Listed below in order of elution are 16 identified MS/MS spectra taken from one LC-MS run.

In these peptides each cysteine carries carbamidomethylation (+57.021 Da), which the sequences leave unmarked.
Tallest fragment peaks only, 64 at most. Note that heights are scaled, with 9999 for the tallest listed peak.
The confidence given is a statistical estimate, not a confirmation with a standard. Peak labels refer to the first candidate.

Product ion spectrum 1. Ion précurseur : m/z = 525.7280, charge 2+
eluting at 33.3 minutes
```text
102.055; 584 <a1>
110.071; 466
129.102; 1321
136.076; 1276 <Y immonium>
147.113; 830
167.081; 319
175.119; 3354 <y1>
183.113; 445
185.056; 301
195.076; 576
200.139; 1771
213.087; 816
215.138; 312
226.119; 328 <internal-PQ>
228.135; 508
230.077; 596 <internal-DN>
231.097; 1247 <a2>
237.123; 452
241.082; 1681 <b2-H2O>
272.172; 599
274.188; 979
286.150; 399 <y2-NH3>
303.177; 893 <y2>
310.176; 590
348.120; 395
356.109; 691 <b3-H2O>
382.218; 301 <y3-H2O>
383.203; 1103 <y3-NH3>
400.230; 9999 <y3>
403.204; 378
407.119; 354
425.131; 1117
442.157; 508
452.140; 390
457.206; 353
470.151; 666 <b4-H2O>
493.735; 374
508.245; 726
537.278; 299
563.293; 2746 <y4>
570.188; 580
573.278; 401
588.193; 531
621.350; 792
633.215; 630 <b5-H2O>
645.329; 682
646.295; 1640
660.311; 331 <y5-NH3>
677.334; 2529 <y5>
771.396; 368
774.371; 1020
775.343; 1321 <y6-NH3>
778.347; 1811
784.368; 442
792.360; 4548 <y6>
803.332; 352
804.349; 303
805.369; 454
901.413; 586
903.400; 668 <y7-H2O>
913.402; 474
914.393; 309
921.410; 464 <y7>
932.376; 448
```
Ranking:
#1 EEDNYPQR (confidence 0.99)
Bond coverage: 7 of 7
Measured neutral mass: 1049.441 Da
Stretches of unproven order: none

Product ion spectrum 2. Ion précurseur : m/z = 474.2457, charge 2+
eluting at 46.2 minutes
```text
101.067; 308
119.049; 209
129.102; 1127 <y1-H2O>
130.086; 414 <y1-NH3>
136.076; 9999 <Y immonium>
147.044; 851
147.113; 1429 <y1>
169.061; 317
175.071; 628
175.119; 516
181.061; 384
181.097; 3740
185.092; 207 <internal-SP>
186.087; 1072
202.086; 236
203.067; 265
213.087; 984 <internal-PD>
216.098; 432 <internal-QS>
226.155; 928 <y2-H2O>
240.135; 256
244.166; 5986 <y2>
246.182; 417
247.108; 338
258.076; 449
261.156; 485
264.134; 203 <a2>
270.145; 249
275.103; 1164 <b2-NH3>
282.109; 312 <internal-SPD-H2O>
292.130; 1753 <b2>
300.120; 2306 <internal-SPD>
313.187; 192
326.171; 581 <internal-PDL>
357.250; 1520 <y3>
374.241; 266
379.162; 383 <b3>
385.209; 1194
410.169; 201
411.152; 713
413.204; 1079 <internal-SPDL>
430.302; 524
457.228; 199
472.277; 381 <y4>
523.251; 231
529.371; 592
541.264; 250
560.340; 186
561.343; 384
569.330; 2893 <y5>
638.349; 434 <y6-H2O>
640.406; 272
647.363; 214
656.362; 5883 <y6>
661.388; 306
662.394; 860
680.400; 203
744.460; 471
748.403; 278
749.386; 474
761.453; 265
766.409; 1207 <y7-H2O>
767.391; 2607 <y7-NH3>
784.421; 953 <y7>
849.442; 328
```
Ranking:
#1 YQSPDLPK (confidence 0.99)
Bond coverage: 7 of 7
Measured neutral mass: 946.477 Da
Stretches of unproven order: none

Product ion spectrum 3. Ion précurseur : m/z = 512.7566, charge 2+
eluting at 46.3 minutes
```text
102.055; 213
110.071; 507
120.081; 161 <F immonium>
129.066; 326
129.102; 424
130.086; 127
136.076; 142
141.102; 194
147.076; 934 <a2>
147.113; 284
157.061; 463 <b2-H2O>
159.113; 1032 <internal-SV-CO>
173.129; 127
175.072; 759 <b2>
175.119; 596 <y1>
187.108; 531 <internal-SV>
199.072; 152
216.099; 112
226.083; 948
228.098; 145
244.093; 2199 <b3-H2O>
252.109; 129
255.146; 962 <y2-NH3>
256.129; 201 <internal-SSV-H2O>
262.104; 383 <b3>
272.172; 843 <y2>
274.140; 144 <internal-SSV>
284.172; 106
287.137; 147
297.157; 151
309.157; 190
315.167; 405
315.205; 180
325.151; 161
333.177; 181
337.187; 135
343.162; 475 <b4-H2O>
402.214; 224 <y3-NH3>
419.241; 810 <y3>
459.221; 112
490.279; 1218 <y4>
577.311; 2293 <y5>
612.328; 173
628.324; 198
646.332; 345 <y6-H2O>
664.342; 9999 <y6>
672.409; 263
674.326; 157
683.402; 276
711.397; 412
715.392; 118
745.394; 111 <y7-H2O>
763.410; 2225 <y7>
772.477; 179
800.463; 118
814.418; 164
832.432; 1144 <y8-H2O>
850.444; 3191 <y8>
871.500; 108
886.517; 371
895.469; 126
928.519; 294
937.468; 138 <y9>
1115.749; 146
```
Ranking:
#1 SSSVSSAFPR (confidence 0.99)
Bond coverage: 9 of 9
Measured neutral mass: 1023.499 Da
Stretches of unproven order: none

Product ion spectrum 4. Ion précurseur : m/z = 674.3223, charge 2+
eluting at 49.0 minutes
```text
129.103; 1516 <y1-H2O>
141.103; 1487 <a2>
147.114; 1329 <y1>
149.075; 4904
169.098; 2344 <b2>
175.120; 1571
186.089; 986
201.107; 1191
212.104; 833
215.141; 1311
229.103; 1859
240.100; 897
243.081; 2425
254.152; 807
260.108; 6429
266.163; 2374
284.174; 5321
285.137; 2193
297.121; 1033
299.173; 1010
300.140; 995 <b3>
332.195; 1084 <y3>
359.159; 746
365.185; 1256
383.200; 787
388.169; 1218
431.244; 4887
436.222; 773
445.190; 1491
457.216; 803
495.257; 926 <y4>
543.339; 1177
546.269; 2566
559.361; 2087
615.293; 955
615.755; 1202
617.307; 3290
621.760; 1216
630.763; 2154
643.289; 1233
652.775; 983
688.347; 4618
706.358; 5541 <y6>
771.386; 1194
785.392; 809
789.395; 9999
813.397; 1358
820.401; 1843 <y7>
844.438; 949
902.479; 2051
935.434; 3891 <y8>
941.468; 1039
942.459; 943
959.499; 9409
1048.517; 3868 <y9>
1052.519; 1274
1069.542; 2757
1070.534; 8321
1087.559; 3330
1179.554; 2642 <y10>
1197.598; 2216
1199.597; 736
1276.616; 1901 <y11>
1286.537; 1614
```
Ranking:
#1 APMIDNPNYQGK (confidence 0.99)
Bond coverage: 9 of 11
From protein: Calnexin (g.30383, A0A1B6FPK9)
Measured neutral mass: 1346.630 Da
Stretches of unproven order: P7-N8, Q10-G11

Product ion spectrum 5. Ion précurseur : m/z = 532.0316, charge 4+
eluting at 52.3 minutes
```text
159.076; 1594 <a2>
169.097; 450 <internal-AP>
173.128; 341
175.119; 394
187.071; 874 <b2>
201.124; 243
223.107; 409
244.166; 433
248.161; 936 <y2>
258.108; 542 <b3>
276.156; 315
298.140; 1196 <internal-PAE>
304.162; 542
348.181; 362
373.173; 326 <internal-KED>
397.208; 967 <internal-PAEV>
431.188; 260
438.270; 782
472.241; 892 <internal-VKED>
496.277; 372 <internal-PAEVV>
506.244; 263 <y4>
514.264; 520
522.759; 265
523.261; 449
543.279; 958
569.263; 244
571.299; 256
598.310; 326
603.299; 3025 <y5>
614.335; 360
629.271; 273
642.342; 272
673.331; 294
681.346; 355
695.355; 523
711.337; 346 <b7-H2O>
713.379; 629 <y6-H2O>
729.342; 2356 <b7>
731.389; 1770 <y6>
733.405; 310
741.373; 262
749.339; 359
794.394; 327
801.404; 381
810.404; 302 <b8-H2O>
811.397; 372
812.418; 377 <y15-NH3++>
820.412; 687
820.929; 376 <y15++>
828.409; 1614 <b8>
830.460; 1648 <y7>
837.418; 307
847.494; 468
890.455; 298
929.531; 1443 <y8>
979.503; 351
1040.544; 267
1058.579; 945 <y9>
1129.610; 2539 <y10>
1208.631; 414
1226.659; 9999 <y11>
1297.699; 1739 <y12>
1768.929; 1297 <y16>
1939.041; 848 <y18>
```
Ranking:
#1 DAAVKEDVAPAEVVKPEETK (confidence 0.99)
Bond coverage: 15 of 19
Measured neutral mass: 2124.097 Da
Stretches of unproven order: D1-A2, E6-D7, T19-K20

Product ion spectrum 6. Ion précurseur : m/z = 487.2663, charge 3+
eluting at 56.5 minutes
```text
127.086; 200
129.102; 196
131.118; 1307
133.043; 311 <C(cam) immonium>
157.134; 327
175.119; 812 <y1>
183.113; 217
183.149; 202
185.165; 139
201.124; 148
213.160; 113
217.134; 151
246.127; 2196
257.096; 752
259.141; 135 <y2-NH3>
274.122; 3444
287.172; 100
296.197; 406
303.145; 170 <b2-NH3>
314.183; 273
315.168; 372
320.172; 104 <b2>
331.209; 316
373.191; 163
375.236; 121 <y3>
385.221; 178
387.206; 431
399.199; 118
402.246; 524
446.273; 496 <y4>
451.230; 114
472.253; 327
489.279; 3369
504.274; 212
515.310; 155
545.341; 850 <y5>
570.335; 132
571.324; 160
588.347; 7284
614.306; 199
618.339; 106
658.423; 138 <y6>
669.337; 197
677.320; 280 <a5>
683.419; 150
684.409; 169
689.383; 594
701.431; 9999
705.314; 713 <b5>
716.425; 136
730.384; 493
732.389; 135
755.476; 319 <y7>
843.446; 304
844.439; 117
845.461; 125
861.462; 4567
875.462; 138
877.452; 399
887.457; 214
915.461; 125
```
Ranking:
#1 YRPQCPIVAVTR (confidence 0.90)
Bond coverage: 7 of 11
From protein: Pyruvate kinase C-terminal domain-containing protein (g.25097, A0A1B6ENR2)
Measured neutral mass: 1458.777 Da
Stretches of unproven order: Y1-R2, P3-C5, V10-T11
Apparently also in the isolation window: ICIVSAGVR (2+, m/z 487.78): b2 (274.122), y3 (331.209), b3 (387.206), y4 (402.246), y5 (489.279), y6 (588.347), y7 (701.431), y8 (861.462)

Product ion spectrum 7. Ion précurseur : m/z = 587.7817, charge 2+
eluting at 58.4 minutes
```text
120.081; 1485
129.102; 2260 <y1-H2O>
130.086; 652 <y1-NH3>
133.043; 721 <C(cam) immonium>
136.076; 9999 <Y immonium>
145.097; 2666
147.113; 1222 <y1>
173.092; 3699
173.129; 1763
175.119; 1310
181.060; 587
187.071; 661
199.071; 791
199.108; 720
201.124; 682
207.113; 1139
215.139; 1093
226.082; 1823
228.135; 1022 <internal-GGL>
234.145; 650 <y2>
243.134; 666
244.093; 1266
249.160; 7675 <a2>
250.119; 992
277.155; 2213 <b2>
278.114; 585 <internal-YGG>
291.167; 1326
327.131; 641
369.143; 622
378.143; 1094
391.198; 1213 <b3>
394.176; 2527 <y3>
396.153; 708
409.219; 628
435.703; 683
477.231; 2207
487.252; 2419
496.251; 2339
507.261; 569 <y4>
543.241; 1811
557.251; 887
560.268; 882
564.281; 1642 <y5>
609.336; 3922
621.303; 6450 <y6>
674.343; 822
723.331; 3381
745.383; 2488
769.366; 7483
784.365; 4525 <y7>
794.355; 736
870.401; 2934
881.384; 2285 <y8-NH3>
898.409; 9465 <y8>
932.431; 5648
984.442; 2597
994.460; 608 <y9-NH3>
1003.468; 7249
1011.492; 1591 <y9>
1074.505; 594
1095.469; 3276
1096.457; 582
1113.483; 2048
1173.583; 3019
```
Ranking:
#1 YLNYGGLCSK (confidence 0.99)
Bond coverage: 9 of 9
From protein: Peptidase M13 N-terminal domain-containing protein (g.31834, A0A1B6GFT8)
Measured neutral mass: 1173.549 Da
Stretches of unproven order: none
Apparently also in the isolation window: TAAYCLSAYR (2+, m/z 588.28): b2 (173.092), y1 (175.119), y3 (409.219), y4 (496.251), y5 (609.336), y6 (769.366), y7 (932.431), y8 (1003.468), y9 (1074.505)

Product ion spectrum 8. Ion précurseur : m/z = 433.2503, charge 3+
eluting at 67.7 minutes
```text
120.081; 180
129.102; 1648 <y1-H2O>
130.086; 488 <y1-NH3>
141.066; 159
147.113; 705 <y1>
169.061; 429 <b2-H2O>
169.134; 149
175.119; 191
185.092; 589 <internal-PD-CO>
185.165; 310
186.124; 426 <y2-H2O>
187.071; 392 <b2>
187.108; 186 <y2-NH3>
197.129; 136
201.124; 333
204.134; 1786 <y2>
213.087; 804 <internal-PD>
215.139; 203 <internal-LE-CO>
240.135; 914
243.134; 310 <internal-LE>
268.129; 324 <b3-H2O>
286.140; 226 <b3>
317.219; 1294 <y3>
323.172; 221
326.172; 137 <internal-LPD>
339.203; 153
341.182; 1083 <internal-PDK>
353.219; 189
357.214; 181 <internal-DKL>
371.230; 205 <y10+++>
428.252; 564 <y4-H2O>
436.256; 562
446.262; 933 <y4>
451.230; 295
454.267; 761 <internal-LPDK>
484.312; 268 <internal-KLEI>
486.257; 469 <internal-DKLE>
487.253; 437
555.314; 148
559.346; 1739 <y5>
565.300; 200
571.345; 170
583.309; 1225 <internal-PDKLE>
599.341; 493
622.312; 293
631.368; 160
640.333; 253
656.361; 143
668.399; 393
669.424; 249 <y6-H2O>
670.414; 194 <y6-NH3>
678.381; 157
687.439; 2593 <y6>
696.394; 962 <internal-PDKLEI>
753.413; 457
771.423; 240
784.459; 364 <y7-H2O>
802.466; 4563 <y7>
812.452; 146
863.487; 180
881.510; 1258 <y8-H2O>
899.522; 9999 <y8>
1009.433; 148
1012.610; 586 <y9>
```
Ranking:
#1 EGVLPDKLEIGK (confidence 0.99)
Bond coverage: 10 of 11
From protein: Uncharacterized protein (g.18179, A0A1B6FYU9)
Measured neutral mass: 1296.729 Da
Stretches of unproven order: E1-G2

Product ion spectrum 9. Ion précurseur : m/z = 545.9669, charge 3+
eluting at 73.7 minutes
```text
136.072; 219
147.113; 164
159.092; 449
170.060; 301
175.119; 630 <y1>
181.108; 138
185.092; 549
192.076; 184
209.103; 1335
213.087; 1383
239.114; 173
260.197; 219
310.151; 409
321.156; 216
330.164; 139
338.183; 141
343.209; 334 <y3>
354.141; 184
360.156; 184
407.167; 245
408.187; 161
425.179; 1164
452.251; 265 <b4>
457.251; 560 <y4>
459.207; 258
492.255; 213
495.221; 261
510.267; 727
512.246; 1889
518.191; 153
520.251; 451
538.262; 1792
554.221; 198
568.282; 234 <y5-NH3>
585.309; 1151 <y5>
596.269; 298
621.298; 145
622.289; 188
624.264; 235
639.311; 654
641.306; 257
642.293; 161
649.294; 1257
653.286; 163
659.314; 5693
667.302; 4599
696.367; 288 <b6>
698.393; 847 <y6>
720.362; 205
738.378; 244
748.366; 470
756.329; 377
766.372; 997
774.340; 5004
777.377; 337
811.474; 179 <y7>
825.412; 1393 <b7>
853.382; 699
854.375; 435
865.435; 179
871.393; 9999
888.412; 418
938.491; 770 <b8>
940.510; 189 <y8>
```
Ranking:
#1 KPEPPFEILQNPAR (confidence 0.90)
Bond coverage: 8 of 13
Measured neutral mass: 1634.879 Da
Stretches of unproven order: K1-P4, P5-F6, P12-A13

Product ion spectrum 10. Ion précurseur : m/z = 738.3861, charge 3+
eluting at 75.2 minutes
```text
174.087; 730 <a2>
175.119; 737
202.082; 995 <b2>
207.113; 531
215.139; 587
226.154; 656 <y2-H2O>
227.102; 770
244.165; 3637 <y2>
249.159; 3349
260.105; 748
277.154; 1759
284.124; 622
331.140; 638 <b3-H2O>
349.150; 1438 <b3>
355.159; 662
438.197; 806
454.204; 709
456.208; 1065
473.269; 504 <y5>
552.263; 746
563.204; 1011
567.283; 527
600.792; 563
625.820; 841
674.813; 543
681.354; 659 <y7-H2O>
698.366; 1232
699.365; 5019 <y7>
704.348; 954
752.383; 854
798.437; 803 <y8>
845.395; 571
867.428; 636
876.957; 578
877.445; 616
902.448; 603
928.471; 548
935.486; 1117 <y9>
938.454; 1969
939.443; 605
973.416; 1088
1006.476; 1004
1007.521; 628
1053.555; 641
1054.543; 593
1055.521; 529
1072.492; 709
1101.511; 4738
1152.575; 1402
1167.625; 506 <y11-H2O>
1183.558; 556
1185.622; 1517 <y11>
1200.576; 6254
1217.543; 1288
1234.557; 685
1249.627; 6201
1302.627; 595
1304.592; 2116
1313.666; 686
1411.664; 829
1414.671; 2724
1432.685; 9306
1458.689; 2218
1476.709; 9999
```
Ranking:
#1 NSFLTTNHIHLHVPEGATPK (confidence 0.90)
Bond coverage: 8 of 19
Measured neutral mass: 2212.136 Da
Stretches of unproven order: N1-S2, L4-I9, H10-L11, P14-E15, G16-T18, P19-K20

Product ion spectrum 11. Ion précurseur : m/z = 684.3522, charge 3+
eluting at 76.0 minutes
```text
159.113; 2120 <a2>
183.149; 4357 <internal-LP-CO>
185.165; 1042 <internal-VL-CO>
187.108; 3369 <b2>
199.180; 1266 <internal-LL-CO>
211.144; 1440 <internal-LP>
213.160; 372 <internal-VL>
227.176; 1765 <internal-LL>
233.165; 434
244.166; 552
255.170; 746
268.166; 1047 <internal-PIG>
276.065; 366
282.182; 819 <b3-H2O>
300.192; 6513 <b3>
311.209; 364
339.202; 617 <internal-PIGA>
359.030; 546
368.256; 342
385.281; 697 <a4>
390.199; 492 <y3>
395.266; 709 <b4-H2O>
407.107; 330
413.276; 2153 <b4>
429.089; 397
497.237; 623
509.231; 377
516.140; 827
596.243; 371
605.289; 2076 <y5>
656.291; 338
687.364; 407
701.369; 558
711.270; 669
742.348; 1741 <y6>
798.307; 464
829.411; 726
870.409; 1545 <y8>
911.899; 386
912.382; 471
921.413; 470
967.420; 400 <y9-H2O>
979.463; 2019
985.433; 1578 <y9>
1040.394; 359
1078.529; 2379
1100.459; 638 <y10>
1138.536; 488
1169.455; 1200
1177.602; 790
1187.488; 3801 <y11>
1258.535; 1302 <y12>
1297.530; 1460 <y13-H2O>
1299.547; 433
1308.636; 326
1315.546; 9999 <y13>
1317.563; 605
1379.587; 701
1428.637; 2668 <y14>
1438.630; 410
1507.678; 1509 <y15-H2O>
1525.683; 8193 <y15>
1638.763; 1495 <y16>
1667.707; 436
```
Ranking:
#1 SVLLLPIGASDDGAHSQNEK (confidence 0.99)
Bond coverage: 14 of 19
From protein: Peptidase M20 dimerisation domain-containing protein (g.19009, A0A1B6G8F7)
Measured neutral mass: 2050.035 Da
Stretches of unproven order: S1-V2, G13-A14, S16-Q17, N18-K20

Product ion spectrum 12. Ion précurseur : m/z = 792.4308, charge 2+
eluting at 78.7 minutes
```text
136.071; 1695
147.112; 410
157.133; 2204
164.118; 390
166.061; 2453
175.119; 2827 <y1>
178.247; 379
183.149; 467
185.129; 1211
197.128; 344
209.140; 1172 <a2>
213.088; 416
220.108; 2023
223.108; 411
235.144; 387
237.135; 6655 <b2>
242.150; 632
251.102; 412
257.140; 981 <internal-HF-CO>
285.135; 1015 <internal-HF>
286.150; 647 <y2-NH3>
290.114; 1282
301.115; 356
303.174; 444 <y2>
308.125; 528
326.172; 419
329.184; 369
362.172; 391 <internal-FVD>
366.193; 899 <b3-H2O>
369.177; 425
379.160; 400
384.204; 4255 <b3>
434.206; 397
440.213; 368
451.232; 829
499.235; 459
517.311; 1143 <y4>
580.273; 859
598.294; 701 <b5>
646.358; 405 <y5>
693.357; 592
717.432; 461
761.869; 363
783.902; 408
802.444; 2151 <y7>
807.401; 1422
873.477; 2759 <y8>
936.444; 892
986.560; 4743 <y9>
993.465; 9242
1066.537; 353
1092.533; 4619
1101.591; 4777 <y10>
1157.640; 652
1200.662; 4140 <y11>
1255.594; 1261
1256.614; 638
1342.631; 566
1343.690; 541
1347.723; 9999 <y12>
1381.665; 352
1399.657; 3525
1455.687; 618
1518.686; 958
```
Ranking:
#1 VHFVDLAGVETIQR (confidence 0.99)
Bond coverage: 10 of 13
From protein: Kinesin motor domain-containing protein (g.34699, A0A1B6G7M4)
Measured neutral mass: 1582.847 Da
Stretches of unproven order: V1-H2, G8-V9, T11-I12
Apparently also in the isolation window: AIGSYVGENLEFER (2+, m/z 792.39): b2 (185.129), b3 (242.150), b4 (329.184), y3 (451.232), y4 (580.273), y5 (693.357), y6 (807.401), y7 (936.444), y8 (993.465), y9 (1092.533), y10 (1255.594), y11 (1342.631), y12 (1399.657)

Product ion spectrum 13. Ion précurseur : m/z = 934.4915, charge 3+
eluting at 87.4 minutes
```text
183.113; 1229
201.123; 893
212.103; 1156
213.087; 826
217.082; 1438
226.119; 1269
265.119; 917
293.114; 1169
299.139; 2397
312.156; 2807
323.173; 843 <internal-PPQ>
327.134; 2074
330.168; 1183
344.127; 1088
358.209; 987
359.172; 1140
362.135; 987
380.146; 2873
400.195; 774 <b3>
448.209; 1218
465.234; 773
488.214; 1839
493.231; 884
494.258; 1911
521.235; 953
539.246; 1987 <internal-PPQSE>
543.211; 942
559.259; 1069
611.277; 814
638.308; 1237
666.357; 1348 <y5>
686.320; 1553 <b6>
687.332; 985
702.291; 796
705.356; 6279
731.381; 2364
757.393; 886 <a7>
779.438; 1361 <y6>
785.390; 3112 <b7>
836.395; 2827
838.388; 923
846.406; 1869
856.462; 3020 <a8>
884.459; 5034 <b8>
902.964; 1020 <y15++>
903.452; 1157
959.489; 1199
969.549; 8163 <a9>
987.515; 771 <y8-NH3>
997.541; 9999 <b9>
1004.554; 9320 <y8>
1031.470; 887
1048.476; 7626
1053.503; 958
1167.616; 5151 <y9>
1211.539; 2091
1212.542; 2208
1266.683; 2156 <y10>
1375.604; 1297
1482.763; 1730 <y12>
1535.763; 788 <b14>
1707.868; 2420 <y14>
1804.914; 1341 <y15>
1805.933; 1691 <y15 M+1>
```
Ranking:
#1 RQDTQGVVLPPQSEVYPQLYINTR (confidence 0.99)
Bond coverage: 12 of 23
Measured neutral mass: 2800.453 Da
Stretches of unproven order: R1-D3, T4-G6, P11-Q12, S13-E14, P17-Q18, Y20-R24
Apparently also in the isolation window: LSEYYYPDMPNFEAK (2+, m/z 933.92): b2 (201.123), b3 (330.168), b4 (493.231), y4 (494.258), y6 (705.356), y7 (836.395), y9 (1048.476), y10 (1211.539)

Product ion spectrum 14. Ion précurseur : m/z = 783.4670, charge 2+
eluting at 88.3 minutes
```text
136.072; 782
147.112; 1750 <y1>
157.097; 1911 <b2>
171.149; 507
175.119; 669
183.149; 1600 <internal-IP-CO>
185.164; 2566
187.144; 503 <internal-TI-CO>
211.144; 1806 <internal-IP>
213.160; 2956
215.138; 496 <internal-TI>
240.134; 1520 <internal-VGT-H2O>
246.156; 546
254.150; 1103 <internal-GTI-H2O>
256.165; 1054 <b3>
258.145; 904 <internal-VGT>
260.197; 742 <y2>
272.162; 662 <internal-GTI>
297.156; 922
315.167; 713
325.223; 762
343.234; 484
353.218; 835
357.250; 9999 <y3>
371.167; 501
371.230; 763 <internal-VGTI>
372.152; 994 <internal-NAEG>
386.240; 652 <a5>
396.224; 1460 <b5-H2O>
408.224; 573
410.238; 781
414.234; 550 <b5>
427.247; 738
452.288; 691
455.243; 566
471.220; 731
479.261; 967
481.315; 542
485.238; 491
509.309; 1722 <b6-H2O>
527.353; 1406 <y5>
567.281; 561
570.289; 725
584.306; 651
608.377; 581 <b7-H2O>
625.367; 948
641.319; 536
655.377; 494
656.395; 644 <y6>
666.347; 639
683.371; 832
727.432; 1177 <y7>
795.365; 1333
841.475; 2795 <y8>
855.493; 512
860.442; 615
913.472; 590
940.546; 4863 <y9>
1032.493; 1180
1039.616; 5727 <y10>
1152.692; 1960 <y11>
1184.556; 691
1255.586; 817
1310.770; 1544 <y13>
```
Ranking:
#1 GVVGTIVVNAEGIPIK (confidence 0.99)
Bond coverage: 12 of 15
From protein: Roadblock/LAMTOR2 domain-containing protein (g.1223, A0A1B6F9X3)
Measured neutral mass: 1564.919 Da
Stretches of unproven order: G1-V2, G4-T5, G12-I13
Apparently also in the isolation window: VLVASNFDEIAFNK (2+, m/z 783.91): b2 (213.160), y3 (408.224), y4 (479.261), y10 (1184.556), y11 (1255.586)

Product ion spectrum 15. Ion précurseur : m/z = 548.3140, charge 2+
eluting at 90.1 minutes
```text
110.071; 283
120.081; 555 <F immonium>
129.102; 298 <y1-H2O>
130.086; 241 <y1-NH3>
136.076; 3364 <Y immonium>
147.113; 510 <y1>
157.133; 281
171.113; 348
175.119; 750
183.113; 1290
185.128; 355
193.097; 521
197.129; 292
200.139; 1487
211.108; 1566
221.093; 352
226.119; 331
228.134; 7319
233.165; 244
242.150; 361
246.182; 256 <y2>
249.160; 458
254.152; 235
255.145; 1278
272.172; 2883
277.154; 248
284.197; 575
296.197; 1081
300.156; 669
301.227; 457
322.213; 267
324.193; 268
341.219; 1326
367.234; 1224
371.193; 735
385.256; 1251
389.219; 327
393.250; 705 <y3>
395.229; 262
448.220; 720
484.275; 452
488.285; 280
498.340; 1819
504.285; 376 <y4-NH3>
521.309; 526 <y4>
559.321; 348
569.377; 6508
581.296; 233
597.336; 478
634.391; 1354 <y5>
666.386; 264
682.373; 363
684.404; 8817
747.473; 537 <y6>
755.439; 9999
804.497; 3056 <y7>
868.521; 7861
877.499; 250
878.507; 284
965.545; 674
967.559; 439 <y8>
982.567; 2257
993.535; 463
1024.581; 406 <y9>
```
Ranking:
#1 AGYGLLQFVK (confidence 0.99)
Bond coverage: 9 of 9
From protein: Uncharacterized protein (g.7156, A0A1B6FAD1)
Measured neutral mass: 1094.613 Da
Stretches of unproven order: none
Apparently also in the isolation window: LNLADALIPR (2+, m/z 548.33): y1 (175.119), b2 (228.134), y2 (272.172), b3 (341.219), y3 (385.256), y4 (498.340), y5 (569.377), y6 (684.404), y7 (755.439), y8 (868.521), y9 (982.567)

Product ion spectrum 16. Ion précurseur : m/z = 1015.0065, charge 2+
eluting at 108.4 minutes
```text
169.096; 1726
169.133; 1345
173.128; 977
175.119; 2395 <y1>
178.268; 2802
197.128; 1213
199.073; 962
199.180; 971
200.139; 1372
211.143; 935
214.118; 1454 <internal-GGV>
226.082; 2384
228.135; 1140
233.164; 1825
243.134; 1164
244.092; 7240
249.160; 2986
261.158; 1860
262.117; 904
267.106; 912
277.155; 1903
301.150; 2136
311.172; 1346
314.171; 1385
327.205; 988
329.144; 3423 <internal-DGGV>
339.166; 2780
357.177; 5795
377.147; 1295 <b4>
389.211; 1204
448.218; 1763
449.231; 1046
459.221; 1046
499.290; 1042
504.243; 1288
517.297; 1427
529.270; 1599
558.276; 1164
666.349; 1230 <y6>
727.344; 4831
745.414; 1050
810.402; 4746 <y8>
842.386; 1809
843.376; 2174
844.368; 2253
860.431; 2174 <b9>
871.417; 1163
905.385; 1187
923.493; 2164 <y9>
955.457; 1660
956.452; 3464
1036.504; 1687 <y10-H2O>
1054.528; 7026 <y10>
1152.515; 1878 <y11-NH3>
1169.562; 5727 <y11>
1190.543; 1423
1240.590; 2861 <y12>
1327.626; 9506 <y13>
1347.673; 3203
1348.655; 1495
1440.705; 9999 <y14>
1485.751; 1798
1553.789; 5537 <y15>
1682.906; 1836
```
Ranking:
#1 FDGGVILSADMLGSYGSLAR (confidence 0.99)
Bond coverage: 11 of 19
From protein: Proteasome subunit beta (g.25337, A0A1B6GG72)
Measured neutral mass: 2027.998 Da
Stretches of unproven order: F1-G4, G13-S14, Y15-A19

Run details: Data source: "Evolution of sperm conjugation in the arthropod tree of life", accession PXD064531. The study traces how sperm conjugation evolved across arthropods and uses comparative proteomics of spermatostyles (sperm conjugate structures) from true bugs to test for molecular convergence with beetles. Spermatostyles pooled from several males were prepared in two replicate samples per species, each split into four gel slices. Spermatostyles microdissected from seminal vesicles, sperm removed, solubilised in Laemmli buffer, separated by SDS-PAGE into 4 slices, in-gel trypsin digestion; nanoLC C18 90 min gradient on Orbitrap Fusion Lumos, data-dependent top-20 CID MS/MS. Recorded for this sample: organism: Cuerna striata; material: spermatostyles (pooled from several males); extract: SDS-PAGE gel slice, in-gel tryptic digest; fraction: gel slice 2. The protein sample was treated with trypsin for digestion. For these measurements the instrument was Orbitrap Fusion Lumos.